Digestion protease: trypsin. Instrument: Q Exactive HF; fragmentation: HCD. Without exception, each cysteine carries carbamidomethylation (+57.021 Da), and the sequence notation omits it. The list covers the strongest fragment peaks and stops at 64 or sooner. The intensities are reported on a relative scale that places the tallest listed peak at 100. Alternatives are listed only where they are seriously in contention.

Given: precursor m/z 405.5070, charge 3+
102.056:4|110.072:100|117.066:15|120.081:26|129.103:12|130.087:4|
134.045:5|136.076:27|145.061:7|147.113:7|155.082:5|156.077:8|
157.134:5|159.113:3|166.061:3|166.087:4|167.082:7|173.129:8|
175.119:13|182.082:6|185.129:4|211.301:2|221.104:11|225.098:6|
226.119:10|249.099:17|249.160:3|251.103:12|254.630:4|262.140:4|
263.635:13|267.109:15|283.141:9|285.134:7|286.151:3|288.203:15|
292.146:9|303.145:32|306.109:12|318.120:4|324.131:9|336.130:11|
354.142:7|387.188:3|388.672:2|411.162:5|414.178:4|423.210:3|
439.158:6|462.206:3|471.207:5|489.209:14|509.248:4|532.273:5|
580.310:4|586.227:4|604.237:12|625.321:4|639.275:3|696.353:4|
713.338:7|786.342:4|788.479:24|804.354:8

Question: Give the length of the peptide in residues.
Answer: 11 residues in total.

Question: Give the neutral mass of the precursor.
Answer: 1213.499 Da. Working: subtract the proton mass 1.00728 from the m/z, then multiply by 3.

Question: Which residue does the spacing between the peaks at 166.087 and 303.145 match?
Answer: Observed 137.058, residue mass 137.059, matched to histidine (H).

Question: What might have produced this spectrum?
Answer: GSEHSLDGEHF (0.99)

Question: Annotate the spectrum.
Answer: y1 (166.087), y2 (303.145), y4 (489.209), y5 (604.237), y7 (804.354), y8^2 (471.207), b2 (145.061), b4 (411.162), y2-18 (285.134), y3-18 (414.178), y5-18 (586.227), y7-18 (786.342), y8-18^2 (462.206), a2 (117.066), GEH internal (324.131), SEH-18 internal (336.130), SEH internal (354.142), DGEH internal (439.158), Imm-E (102.056), Imm-H (110.072), Imm-F (120.081)